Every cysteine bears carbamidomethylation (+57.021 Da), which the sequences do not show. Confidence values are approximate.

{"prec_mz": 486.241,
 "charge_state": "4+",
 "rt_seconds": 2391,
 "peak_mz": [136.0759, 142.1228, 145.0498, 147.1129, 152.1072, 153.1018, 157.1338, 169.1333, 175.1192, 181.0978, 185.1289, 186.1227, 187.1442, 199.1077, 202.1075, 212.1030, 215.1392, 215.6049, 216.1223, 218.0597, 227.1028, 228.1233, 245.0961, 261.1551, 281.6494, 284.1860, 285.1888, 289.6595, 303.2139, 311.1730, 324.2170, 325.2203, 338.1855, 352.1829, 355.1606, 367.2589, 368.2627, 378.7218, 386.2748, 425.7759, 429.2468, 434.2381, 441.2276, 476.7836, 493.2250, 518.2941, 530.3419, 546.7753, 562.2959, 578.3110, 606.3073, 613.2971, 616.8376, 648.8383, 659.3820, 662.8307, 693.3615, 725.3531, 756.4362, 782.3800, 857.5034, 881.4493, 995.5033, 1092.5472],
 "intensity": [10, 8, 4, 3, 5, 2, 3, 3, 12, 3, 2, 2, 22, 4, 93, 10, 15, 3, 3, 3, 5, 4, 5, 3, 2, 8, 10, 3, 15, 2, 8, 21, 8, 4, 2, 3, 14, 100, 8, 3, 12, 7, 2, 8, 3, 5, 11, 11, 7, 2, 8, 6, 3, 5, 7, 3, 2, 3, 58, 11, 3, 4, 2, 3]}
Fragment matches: 175.1192 -> y1 +R, 303.2139 -> y2 +K, 562.2959 -> y5 +GSD, 281.6494 -> y5^2+, 725.3531 -> y6 +Y, 782.3800 -> y7 +G, 881.4493 -> y8 +V, 441.2276 -> y8^2+, 1092.5472 -> y10 +PN, 546.7753 -> y10^2+, 493.2250 -> b4, 606.3073 -> b5 +L, 352.1829 -> b6^2+ +P, 578.3110 -> a5, 136.0759 -> immonium Y
What it could be:
#1 FKGCLPM[+15.9949]PNVGYGSDKR (99%)
PTMs: oxidation on M7
Chemical formula: C84H132N24O25S2
Bonds covered: 10 of 16
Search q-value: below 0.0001
Protein match: Ribosomal protein L32 (Esi_0082_0012, D8LTG6)
Protein's organism: Ectocarpus siliculosus
Residues whose order the peaks leave open: F1-C4, P8-N9, G13-D15

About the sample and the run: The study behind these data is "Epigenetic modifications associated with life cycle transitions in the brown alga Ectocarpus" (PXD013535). Sample species: Ectocarpus siliculosus. The sample: strain: Ec32; material: histones from isolated nuclei; extract: acid-extracted histones, SDS-PAGE gel band, protease digest. Proteolytic enzyme: trypsin. Setup: Q Exactive HF-X, HCD.